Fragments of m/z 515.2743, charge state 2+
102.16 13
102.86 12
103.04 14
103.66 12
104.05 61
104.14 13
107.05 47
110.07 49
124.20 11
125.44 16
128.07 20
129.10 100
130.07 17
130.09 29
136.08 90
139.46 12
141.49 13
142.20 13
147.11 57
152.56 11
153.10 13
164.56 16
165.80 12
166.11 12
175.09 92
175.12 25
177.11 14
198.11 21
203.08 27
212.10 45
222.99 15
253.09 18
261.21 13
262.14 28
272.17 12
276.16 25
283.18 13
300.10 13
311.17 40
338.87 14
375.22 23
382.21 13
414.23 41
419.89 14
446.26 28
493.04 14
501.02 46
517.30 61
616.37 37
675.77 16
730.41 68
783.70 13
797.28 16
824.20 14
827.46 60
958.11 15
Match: MAPNVAAVEK - 0.99
Modified residues: none; Elemental formula: C44H76N12O14S; Calculated monoisotopic mass: 1028.5325 Da; Intensity explained: 49%; Bonds covered: 8 of 9; Protein match: oligopeptidase A (prlC, P74571); Protein positions: 312-321; Species: Synechocystis sp.; Measured neutral mass: 1028.534 Da; Order taken from the database: M1-A2
Marked peaks:
mz,ion
104.05,imm M
129.10,y1-H2O
130.09,y1-NH3
147.11,y1
175.09,a2
203.08,b2
276.16,y2
311.17,internal PNV
375.22,y3
382.21,internal APNV
414.23,y8^2
446.26,y4
517.30,y5
616.37,y6
730.41,y7
827.46,y8

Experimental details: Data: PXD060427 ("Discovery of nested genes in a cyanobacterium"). Sample: Synechocystis sp. PCC 6803. Sample conditions: strain: PCC 6803 wild type; material: cells; genotype: wild type carrying rhamnose-inducible FLAG-tagged protein plasmid; medium: CD medium, high-density cultivation; time: 24 h after rhamnose induction; extract: anti-FLAG co-immunoprecipitation eluate. The protease here was trypsin. Measurements were performed with Q Exactive HF as the instrument. The peak lists were processed by MaxQuant, which moves fragments of known charge to their 1+ m/z.